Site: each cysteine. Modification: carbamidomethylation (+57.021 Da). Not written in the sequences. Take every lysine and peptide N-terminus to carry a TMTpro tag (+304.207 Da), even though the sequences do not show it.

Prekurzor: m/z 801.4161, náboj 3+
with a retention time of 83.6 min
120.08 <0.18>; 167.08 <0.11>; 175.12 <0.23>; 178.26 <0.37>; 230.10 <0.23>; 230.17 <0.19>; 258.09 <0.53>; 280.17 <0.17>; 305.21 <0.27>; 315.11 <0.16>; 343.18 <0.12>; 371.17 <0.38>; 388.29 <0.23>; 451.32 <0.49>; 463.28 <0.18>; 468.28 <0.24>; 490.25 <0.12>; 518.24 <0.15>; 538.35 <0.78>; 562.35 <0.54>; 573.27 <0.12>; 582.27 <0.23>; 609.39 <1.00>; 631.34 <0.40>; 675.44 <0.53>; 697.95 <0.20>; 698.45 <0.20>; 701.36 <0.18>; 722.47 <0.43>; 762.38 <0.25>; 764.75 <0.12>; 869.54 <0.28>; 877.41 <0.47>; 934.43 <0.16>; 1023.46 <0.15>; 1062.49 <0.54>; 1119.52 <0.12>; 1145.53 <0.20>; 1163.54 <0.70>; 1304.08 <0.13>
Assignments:
imm(F)	120.08
internal PC-CO	230.10
internal PC	258.09
intact tag	305.21
internal PCL	371.17
y_1	451.32
b_1	468.28
internal PCLF	518.24
y_2	538.35
y_3	609.39
b_2	631.34
y_4	722.47
b_3	762.38
y_5	869.54
b_4	877.41
b_5	934.43
b_6	1062.49
b_7-H2O	1145.53
b_7	1163.54
Candidate sequences: {"YYMDGQTPCLFIASK": "99%"}
PTMs: only the fixed ones | Molecular formula: C97[13C]14H170N20[15N]4O30S2 | Error: -1.8 ppm | Intensity explained: 64% | Bonds covered: 12 of 14 | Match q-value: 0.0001 | Measured neutral mass: 2401.226 Da | Order taken from the database: P8-L10

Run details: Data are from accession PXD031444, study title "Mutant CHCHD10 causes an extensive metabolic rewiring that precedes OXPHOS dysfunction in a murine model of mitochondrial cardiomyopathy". The sample is from Mus musculus. Sample conditions: material: heart. The proteins underwent trypsin digestion. How were the spectra acquired? On Orbitrap Fusion Lumos, using HCD.